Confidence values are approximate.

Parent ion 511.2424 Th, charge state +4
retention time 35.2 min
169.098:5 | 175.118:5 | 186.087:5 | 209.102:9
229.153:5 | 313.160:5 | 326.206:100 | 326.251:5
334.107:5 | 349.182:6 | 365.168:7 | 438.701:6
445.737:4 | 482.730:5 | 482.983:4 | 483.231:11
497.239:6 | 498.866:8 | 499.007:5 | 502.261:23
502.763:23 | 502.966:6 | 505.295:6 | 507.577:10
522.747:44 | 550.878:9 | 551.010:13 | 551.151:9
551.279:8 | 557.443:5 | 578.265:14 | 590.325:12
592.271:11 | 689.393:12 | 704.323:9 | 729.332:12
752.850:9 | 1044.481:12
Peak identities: 175.118 = y1; 349.182 = y3; 592.271 = y5; 729.332 = y6; 365.168 = y6^2; 438.701 = y7^2; 1044.481 = y9; 522.747 = y9^2; 704.323 = y12^2; 752.850 = y13^2; 209.102 = b2; 578.265 = y10-H2O^2
Potential peptides:
  HASK(gg)PSFEPAFHQDSSR - 0.99
PTMs: a diglycine remnant of ubiquitin on K4
Elemental formula: C88H128N28O29
Calculated monoisotopic mass: 2040.9402 Da
Matched intensity: 32%
Bonds covered: 9 of 16
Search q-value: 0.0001
Source protein: Myopalladin (Mypn, Q5DTJ9)
Protein positions: 105-121
Protein's organism: Mus musculus
Precursor neutral mass: 2040.940 Da
Order taken from the database: H1-A2, S3-K4, S6-E8, P9-A10, Q13-D14

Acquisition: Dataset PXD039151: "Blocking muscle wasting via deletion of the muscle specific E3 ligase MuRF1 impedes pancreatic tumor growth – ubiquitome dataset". This one is from Mus musculus. Sample details: material: tibialis anterior muscle (pooled); extract: diGly (K-ε-GG) ubiquitin remnant peptide enrichment. Enzyme: trypsin. Precursors were fragmented using HCD; instrument: Orbitrap Fusion Lumos.